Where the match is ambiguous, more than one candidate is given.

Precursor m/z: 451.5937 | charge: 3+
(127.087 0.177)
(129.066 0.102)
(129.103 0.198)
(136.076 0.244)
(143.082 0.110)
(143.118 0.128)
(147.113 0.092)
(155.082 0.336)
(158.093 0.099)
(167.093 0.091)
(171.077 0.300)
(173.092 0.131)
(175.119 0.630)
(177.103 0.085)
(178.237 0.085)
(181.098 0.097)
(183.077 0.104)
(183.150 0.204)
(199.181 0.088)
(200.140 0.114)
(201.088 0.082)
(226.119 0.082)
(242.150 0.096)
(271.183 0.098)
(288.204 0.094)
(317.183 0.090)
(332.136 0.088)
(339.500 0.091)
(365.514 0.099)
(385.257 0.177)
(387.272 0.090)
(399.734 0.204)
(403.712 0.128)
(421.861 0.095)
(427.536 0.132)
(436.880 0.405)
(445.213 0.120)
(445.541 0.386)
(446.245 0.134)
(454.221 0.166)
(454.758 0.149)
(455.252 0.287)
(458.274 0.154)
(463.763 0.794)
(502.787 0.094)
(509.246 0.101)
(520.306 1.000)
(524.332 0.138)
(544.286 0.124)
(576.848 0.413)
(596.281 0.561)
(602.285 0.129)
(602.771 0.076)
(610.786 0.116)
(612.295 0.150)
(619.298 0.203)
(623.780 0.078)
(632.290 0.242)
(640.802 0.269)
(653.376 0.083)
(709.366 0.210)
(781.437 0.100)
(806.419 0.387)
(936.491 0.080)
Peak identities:
520.306,y8++
463.763,y7++
175.119,y1+
576.848,y9++
455.252,y7-NH3++
399.734,y6++
385.257,y3+
454.758,y7-H2O++
524.332,y4-NH3+
173.092,a2+
183.077,b2-H2O+
781.437,y6-NH3+
158.093,y1-NH3+
271.183,y4++
288.204,y2+
653.376,y5-NH3+
201.088,b2+
Best hit: EALLQQERPIR [high, 99%]
Modified residues: none | Precursor error: +1.5 ppm

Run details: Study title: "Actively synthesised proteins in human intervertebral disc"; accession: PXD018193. Sample organism: Homo sapiens. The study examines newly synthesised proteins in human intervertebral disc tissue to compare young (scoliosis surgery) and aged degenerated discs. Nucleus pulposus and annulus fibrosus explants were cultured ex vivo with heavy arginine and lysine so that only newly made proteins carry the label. Recorded for this sample: material: nucleus pulposus; treatment: ex vivo explant culture with heavy arginine and lysine in hypoxia (1% oxygen); time: 7 days; medium: arginine- and lysine-free alpha-MEM with 10% dialysed FBS, Arg6 and Lys4. The protease used was trypsin. Spectra were acquired by HCD fragmentation; the instrument was Orbitrap Fusion Lumos.